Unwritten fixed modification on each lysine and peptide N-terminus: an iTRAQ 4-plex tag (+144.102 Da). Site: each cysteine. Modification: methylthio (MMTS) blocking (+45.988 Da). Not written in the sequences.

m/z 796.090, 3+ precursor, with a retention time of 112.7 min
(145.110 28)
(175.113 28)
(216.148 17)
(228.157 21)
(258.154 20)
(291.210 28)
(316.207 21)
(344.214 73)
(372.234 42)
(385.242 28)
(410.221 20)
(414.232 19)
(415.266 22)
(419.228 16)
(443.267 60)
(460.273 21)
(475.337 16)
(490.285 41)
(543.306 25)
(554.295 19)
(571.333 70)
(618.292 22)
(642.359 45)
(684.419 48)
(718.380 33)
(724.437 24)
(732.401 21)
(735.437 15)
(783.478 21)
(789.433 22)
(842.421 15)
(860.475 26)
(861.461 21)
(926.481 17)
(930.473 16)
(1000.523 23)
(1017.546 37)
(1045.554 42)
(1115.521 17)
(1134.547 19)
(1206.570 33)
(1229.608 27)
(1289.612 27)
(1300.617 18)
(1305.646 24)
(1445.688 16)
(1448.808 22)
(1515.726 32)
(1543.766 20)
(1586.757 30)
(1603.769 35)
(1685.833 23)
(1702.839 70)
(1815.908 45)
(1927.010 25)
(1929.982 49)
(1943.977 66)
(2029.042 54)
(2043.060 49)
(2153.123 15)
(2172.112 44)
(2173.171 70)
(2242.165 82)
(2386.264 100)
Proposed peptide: AQVQIVASGAANDRELEALMR [high]
PTMs: only the fixed ones; Intensity explained: 39%; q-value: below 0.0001; Precursor neutral mass: 2385.248 Da; Order not fixed by the main ion series: A7-S8, G9-D13, L16-E17, A18-R21
What each peak is:
216.148 b1
316.207 a2
443.267 b3
490.285 y4
554.295 b4-NH3
571.333 b4
684.419 b5
732.401 y6
783.478 b6
861.461 y7
1000.523 y8-NH3
1017.546 y8
1229.608 y10-NH3
1300.617 y11-NH3
1445.688 y13
1515.726 y14-NH3
1586.757 y15-NH3
1603.769 y15
1685.833 y16-NH3
1702.839 y16
1815.908 y17
1943.977 y18
2043.060 y19
2153.123 y20-H2O

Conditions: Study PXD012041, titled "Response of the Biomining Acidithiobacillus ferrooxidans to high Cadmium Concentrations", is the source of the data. Species sampled: Acidithiobacillus ferrooxidans ATCC 53993. Conditions of this sample: strain: ATCC 53993; material: cells; itraq mix: control (114), adapted to 100 mM CdSO4 (115), 60 min shock in 75 mM CdSO4 (116). Protein digestion was performed with trypsin. The mass spectrometer was TripleTOF 5600.